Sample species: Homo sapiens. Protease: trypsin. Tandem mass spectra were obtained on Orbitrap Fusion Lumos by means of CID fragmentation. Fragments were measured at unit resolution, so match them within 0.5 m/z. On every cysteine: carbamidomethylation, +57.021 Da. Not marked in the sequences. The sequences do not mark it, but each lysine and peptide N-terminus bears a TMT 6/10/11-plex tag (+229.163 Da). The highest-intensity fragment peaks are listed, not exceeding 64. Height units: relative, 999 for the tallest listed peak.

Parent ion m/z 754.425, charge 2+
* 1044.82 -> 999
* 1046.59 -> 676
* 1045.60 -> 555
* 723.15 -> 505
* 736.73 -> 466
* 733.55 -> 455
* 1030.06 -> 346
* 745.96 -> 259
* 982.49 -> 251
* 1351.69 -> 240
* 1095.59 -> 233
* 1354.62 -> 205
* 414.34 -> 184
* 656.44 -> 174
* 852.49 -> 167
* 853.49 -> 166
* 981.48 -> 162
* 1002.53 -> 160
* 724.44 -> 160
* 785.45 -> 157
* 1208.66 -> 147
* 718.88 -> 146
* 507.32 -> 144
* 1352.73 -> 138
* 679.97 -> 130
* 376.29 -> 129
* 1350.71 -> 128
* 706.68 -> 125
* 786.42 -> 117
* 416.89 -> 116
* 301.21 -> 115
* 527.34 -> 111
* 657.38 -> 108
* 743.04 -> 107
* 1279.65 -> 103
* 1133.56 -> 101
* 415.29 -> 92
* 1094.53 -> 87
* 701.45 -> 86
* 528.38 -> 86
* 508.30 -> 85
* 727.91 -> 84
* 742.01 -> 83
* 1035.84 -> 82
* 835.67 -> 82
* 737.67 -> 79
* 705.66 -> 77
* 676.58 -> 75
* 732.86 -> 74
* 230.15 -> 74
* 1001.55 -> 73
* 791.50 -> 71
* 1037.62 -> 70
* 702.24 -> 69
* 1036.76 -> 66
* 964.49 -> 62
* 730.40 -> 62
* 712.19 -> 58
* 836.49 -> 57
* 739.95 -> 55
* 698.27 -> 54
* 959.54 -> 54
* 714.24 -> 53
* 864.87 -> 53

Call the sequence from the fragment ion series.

With a charge of 2+, the precursor at m/z 754.425 amounts to 1506.835 Da as a neutral molecule.

y series | from C-terminus | start H2O + H+ (19.018):
y1 376.29: +357.27 = K(+229.16)
y2 507.32: +131.03 = M
y ion 852.49: +345.17 = a gap that this step does not resolve
y ion 981.48: +128.99 = E
y ion 1094.53: +113.05 = L/I
Gap between the last y ion and the whole peptide (MH+): 413.31 = a gap (could be A + L/I, or P + S, after taking off the terminal +229.16, in either order)

b ions read from the N-terminal end; the starting point is a proton (1.007):
b1 301.21: +300.20 = A with the terminal +229.16
b2 414.34: +113.13 = L/I
b3 527.34: +113.00 = L/I
b4 656.44: +129.10 = E
b5 785.45: +129.01 = E
b7 1001.55: +216.10 = a gap (could be D + T, or E + S, in either order)
Gap between the last b ion and the whole peptide (MH+, less water): 488.28 = a gap (could be K(+229.16) + M, in either order)

These singly charged ions give only part of the sequence: ALLEE[gap 216.10]MK. Each L may be isoleucine.

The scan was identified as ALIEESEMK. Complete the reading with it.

SE weighs 216.075, for the gap of 216.10.
The whole peptide comes to 1506.837 Da, against 1506.835 measured.

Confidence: confident
Fragment matches: 414.34 b2, 656.44 b4, 852.49 y5, 981.48 y6, 785.45 b5, 507.32 y2, 376.29 y1, 301.21 b1, 527.34 b3, 1094.53 y7, 1001.55 b7, 964.49 y6-NH3